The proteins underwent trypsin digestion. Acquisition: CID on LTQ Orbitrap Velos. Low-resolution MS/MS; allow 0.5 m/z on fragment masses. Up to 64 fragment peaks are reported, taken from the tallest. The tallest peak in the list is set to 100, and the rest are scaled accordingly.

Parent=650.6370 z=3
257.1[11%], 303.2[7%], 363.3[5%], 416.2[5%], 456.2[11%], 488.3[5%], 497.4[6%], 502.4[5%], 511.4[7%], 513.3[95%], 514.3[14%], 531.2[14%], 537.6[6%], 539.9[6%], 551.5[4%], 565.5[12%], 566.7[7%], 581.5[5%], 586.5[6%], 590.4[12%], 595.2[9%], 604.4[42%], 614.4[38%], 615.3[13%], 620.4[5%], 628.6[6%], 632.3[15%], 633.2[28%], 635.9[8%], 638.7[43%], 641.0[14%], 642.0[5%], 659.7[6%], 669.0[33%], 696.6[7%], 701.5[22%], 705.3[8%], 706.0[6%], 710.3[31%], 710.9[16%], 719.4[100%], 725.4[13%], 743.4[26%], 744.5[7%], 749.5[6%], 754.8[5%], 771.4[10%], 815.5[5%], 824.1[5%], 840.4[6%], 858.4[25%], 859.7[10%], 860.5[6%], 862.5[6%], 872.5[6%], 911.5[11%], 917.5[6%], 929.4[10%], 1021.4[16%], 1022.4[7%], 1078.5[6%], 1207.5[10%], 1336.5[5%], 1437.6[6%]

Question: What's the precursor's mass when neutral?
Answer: The m/z less the proton mass (1.00728), all multiplied by 3, is 1948.889 Da.

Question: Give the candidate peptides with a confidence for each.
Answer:
#1 AYGDHGGLSYGEETPLAGR (99%)

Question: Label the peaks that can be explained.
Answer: b14^2 = 719.4, y5 = 513.3, b12^2 = 604.4, y6 = 614.4, b13^2 = 669.0, b14-H2O^2 = 710.3, y7 = 743.4, b9 or y17^2 = 858.4, b10 = 1021.4, y5 13C = 514.3, y7-H2O = 725.4, y6 13C = 615.3, y11^2 = 590.4, y9-H2O = 911.5, y9-H2O^2 = 456.2, y5^2 = 257.1, b8 = 771.4, b12 = 1207.5, y9 = 929.4, b12-H2O^2 = 595.2, b10^2 = 511.4, y3 = 303.2, b10 13C = 1022.4, y7 13C = 744.5, b14 = 1437.6, b11^2 = 539.9, b11 = 1078.5, b9-H2O = 840.4, y8 = 872.5, b16-H2O^2 = 815.5, y4 = 416.2, b10-H2O^2 = 502.4, b13 = 1336.5

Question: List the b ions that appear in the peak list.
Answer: b8, b10, b11, b12, b13 and b14.

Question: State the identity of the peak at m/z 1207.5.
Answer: m/z 1207.5 is identified as b12, representing the first 12 residues (AYGDHGGLSYGE), charge 1+.

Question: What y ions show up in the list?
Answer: y3, y4, y5, y6, y7, y8, y9 and y11.

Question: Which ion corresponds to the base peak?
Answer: m/z 719.4 is assigned as b14^2, that is, the first 14 residues (AYGDHGGLSYGEET), charge 2+.